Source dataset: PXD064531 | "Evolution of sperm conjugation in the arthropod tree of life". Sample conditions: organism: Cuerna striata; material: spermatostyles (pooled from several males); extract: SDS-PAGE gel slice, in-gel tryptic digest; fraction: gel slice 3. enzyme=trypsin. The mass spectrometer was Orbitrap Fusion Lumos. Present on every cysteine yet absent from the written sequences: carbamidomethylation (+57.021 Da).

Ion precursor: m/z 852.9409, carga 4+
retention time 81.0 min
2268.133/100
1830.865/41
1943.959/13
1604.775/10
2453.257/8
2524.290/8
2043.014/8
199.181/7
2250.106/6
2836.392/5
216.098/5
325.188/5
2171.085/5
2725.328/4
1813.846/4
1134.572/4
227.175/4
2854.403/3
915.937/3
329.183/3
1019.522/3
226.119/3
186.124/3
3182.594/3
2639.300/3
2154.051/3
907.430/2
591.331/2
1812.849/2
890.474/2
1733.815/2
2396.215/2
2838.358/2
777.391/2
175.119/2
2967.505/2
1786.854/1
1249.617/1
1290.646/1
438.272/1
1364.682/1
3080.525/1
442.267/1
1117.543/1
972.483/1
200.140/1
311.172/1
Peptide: LLTNLQSDAGKPQVIPEGQERDELGETLMAR, 0.99
Mods: none; Chemical formula: C144H242N42O51S; Calculated monoisotopic mass: 3407.7355 Da; Order taken from the database: T3-N4, Q6-S7, G18-E20, R21-D22, G25-E26, T27-A30
Interpreted peaks:
175.12 y1
591.33 y5
777.39 y7
890.47 y8
1019.52 y9
1290.65 y11
1604.78 y14
1733.82 y15
1830.87 y16
915.94 y16++
1943.96 y17
972.48 y17++
2043.01 y18
2171.09 y19
2268.13 y20
1134.57 y20++
2396.22 y21
2453.26 y22
2524.29 y23
2639.30 y24
2854.40 y26
2967.51 y27
3182.59 y29
227.18 b2
442.27 b4
1812.85 y16-H2O
1813.85 y16-NH3
907.43 y16-NH3++
2154.05 y19-NH3
2250.11 y20-H2O
2836.39 y26-H2O
199.18 a2
186.12 internal GK
216.10 internal TN
226.12 internal PQ
311.17 internal LTN-H2O
325.19 internal PQV
329.18 internal LTN
438.27 internal PQVI